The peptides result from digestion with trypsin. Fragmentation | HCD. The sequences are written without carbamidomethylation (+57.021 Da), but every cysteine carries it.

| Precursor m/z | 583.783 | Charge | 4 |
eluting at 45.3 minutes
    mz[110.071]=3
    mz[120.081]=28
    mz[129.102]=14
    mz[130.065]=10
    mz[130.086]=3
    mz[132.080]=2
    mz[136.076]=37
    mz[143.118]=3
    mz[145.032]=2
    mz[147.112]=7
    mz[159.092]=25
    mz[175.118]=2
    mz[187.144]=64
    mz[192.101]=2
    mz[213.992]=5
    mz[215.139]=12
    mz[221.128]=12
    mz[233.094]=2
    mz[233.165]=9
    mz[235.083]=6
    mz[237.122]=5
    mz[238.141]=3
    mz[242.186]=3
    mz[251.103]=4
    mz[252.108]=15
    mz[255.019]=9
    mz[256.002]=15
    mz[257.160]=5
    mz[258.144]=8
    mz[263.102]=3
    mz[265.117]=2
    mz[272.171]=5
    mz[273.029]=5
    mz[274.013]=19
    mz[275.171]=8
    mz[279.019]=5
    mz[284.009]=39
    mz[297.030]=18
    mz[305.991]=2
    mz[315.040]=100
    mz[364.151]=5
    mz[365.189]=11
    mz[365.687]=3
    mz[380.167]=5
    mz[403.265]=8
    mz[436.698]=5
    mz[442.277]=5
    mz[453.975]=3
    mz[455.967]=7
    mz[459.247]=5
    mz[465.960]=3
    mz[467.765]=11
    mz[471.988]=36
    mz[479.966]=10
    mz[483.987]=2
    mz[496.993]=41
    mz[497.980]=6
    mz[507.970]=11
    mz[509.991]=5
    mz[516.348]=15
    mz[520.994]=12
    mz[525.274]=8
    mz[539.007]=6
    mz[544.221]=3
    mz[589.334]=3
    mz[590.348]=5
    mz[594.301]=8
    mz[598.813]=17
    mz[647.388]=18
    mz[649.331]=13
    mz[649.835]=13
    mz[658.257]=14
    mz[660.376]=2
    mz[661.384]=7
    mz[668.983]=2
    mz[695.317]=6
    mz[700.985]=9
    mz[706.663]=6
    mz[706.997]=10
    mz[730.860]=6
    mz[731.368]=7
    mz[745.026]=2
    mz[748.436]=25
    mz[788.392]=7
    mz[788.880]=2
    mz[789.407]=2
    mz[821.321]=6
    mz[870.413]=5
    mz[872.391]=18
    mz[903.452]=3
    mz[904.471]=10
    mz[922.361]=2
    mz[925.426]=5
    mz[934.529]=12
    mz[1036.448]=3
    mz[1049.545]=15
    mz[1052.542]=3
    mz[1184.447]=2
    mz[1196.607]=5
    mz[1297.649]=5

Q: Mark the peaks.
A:
187.144 a_2
136.076 immonium Y
120.081 immonium F
748.436 y_6
159.092 immonium W
647.388 y_5
872.391 b_7
598.813 y_9++
1049.545 y_8
516.348 y_4
129.102 y_1-H2O
649.835 y_10++ isotope
649.331 y_10++
215.139 b_2
934.529 y_7
365.189 internal LNH
467.765 y_7++
706.997 y_16+++ isotope
275.171 y_2
403.265 y_3
525.274 y_8++
258.144 y_2-NH3
594.301 b_5
731.368 y_11++ isotope
147.112 y_1
730.860 y_11++
706.663 y_16+++
436.698 b_7++
925.426 y_14-NH3++
459.247 y_7-NH3++
1196.607 y_9
257.160 y_2-H2O
1297.649 y_10
380.167 internal NHQ
364.151 internal TFD
130.086 y_1-NH3
110.071 immonium H

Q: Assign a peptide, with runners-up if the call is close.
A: {"TLNHQYDYTFDWTMLKQK": 0.99}

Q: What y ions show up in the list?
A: y1, y2, y3, y4, y5, y6, y7, y8, y9, y10, y11 and y16.

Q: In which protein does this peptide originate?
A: Casein kinase I isoform alpha-like (CSNK1A1L, Q8N752), residues 287 to 304; the same sequence is also encoded elsewhere (other genes: 1).

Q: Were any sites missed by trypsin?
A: The number of missed sites is 1: after K16.

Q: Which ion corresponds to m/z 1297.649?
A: m/z 1297.649 is labelled y_10, which refers to the last 10 residues (TFDWTMLKQK), charge 1+.